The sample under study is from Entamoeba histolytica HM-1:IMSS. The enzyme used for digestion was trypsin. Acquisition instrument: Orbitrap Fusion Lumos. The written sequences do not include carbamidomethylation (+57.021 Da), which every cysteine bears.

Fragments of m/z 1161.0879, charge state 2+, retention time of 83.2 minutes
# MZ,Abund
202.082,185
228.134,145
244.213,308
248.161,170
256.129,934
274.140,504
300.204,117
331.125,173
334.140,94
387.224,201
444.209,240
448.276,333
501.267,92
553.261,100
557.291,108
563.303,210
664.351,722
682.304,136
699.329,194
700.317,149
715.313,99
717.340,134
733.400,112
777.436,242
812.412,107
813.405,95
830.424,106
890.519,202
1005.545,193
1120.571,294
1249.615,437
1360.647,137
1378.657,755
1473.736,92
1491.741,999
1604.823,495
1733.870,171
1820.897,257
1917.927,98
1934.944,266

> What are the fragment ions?
202.082: internal NS | 228.134: internal IN | 248.161: y2 | 256.129: b3-18 | 274.140: b3 | 331.125: internal NSE | 387.224: b4 | 444.209: internal INSE | 448.276: y4 | 501.267: b5 | 563.303: y5 | 664.351: y6 | 699.329: b7-18 | 700.317: b7-17 | 717.340: b7 | 777.436: y7 | 812.412: b8-18 | 813.405: b8-17 | 830.424: b8 | 890.519: y8 | 1005.545: y9 | 1120.571: y10 | 1249.615: y11 | 1360.647: y12-18 | 1378.657: y12 | 1473.736: y13-18 | 1491.741: y13 | 1604.823: y14 | 1733.870: y15 | 1820.897: y16 | 1917.927: y17-17 | 1934.944: y17

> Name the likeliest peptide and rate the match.
* SSVINSEILEEDDLITDSLTK (99%)

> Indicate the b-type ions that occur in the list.
b3, b4, b5, b7 and b8.

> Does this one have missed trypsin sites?
The peptide contains none.

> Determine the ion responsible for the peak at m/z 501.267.
The ion b5 gives the peak at m/z 501.267; it corresponds to the first 5 residues (SSVIN), charge 1+.

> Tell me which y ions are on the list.
y2, y4, y5, y6, y7, y8, y9, y10, y11, y12, y13, y14, y15, y16 and y17.